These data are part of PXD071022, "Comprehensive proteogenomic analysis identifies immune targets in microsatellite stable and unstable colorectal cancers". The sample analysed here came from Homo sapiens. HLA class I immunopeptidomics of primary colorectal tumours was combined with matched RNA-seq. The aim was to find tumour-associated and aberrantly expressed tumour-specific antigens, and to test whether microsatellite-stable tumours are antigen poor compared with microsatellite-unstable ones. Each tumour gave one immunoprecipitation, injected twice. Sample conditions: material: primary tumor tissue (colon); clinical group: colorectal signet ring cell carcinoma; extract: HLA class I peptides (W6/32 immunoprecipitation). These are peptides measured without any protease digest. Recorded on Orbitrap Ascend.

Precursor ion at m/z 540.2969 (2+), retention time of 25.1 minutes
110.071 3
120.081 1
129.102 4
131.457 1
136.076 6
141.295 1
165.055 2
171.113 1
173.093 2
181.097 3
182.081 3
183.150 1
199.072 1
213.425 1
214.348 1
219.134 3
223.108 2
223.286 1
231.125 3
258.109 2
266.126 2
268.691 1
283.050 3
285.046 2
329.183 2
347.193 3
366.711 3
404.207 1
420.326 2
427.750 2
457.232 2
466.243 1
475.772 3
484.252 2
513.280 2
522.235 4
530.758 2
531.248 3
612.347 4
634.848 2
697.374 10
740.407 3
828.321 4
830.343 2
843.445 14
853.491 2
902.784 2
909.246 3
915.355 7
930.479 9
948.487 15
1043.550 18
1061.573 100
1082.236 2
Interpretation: EPLQKHQSL
Posterior probability: 99%
Modified residues: none
Molecular formula: C47H78N14O15
Calculated mass: 1078.5771 Da
Precursor error: +2.0 ppm
Bond coverage: 8 of 8
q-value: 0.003
Taxon: Homo sapiens
Assigned peaks: immonium H (110.071) | y2+ (219.134) | y3-H2O+ (329.183) | y3+ (347.193) | y4-H2O+ (466.243) | y8++ (475.772) | y4+ (484.252) | y5+ (612.347) | y6+ (740.407) | b7-H2O+ (843.445) | y7+ (853.491) | b8-H2O+ (930.479) | b8+ (948.487)